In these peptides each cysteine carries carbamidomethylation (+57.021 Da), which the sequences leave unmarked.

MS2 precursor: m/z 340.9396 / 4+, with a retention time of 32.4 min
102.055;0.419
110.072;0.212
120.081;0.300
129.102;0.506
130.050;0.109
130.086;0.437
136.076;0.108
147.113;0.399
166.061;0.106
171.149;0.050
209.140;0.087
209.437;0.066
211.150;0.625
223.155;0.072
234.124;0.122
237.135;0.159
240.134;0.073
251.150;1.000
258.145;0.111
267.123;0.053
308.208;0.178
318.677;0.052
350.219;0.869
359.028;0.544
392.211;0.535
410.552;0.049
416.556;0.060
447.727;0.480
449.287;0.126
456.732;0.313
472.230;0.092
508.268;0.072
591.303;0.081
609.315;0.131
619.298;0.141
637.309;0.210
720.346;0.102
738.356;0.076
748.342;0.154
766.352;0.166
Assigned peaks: 102.055 (imm(E)); 110.072 (imm(H)); 120.081 (imm(F)); 129.102 (y(1)-18); 130.086 (y(1)-17); 147.113 (y(1)); 209.140 (int(HV-28)); 223.155 (a(2)); 237.135 (int(HV)); 251.150 (b(2)); 258.145 (y(2)-18); 318.677 (y(5)^2); 350.219 (b(3)); 392.211 (y(6)^2); 416.556 (y(10)^3); 447.727 (y(7)-18^2); 449.287 (b(4)); 456.732 (y(7)^2); 508.268 (int(FRGF))
Peptide candidates:
#1 LHVVEFRGFEK (confidence 99%)
Modified residues: none | Monoisotopic mass: 1359.7299 Da | Precursor error: -0.5 ppm | Bond coverage: 7 of 10 | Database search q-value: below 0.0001 | Species: Cupriavidus necator | Order not shown by the fragments: R7-E10

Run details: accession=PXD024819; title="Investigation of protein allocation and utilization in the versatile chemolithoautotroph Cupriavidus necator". Taxon: Cupriavidus necator H16. Sample conditions: strain: H16 (DSM 428); genome: GCA_000009285.2; material: whole cells; setting: chemostat steady state; medium: minimal medium, ammonium limitation (fructose carbon source); dilution rate: 0.20 per hour. Digested with trypsin. Mass spectrometer: Q Exactive HF. Fragmentation method: HCD.